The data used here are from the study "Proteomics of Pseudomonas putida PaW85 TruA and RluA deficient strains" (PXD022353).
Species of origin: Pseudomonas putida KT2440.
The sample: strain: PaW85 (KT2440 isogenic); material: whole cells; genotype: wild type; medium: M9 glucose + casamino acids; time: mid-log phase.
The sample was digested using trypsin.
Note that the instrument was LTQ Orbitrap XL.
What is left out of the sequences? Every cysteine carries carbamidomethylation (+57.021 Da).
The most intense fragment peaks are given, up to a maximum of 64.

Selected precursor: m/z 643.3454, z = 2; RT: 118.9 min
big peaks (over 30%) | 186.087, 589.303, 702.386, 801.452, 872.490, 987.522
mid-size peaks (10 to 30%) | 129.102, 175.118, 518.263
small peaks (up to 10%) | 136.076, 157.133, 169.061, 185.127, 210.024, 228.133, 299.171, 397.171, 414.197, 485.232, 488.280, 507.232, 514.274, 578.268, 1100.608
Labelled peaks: 157.13: int. LA-CO, 169.06: b2-NH3, 175.12: y1, 185.13: int. LA, 186.09: b2, 228.13: int. NL, 299.17: b3, 397.17: b4-NH3, 414.20: b4, 485.23: b5, 518.26: y4, 589.30: y5, 702.39: y6, 801.45: y7, 872.49: y8, 987.52: y9, 1100.61: y10
Sequence: ANLDAVLANTQR
Confidence: 99%
PTMs: none
Formula: C53H92N18O19
Explained intensity: 90%
Observed mass: 1284.676 Da
Stretches of unproven order: A1-N2, N9-Q11